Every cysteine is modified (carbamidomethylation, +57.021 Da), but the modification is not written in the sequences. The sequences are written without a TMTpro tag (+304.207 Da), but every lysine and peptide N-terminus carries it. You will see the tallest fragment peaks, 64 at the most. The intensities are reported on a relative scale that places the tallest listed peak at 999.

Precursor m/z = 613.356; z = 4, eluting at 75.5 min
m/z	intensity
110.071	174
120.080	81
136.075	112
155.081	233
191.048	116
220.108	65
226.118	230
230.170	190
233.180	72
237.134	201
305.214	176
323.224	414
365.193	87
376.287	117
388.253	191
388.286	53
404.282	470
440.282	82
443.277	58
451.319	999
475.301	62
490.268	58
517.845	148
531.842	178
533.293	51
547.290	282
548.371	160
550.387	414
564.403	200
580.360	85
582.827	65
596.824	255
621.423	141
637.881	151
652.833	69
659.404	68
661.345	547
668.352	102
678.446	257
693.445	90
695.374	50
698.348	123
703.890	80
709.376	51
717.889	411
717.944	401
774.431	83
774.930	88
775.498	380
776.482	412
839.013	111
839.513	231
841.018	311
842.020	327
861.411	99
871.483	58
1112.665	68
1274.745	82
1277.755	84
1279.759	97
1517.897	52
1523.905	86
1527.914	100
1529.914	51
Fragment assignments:
451.319 → y(1)+
550.387 → y(2)+
621.423 → y(3)+
678.446 → y(4)+
775.498 → y(5)+
388.253 → y(5)++
404.282 → b(1)+
490.268 → b(5)++
547.290 → b(6)++
596.824 → b(7)++
661.345 → b(8)++
717.889 → b(9)++
774.431 → b(10)++
652.833 → b(8)-NH3++
709.376 → b(9)-NH3++
376.287 → a(1)+
155.081 → int PG
226.118 → int QP
110.071 → imm. H
120.080 → imm. F
136.075 → imm. Y
305.214 → whole tag
774.930 → b(10)++ isotope
First choice: VHQYFNVELIQPGAVK - 0.99
Modifications: only the fixed ones
Monoisotopic mass: 2449.3979 Da
Explained intensity: 51%
Bond coverage: 12 of 15
Protein match: Complement C3 (C3, P01024)
Species: Homo sapiens

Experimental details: Taxonomy: Homo sapiens. The protein sample was treated with trypsin for digestion. Peptides were fragmented with HCD and the spectra were recorded on Orbitrap Exploris 480.